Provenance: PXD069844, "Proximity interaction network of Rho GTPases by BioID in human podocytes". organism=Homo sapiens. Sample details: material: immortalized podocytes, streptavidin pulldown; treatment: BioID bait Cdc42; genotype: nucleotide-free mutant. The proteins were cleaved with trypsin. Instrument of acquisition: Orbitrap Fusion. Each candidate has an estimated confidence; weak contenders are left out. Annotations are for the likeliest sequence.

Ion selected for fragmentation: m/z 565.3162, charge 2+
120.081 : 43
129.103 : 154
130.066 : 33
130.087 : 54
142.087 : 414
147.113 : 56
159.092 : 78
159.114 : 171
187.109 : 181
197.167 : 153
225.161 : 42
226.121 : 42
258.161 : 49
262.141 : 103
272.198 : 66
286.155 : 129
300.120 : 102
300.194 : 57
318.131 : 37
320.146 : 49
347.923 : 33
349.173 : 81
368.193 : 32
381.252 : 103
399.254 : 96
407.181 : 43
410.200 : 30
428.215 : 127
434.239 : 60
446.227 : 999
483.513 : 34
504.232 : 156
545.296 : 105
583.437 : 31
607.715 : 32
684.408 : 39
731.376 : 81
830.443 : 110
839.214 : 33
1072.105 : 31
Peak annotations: y1 (147.113) | y2 (262.141) | y3 (349.173) | y4 (446.227) | y5 (545.296) | y6 (731.376) | y7 (830.443) | b2 (300.194) | b5 (684.408) | y1-H2O (129.103) | y1-NH3 (130.087) | y4-H2O (428.215) | b3-H2O (381.252) | a1 (159.114) | a2 (272.198) | VW-CO internal (258.161) | VW internal (286.155) | PSD internal (300.120) | imm. W (159.092)
Rank 1: K(+58.01)LVWVPSDK
Est. probability: 75%
Other possibilities: none of these [25%]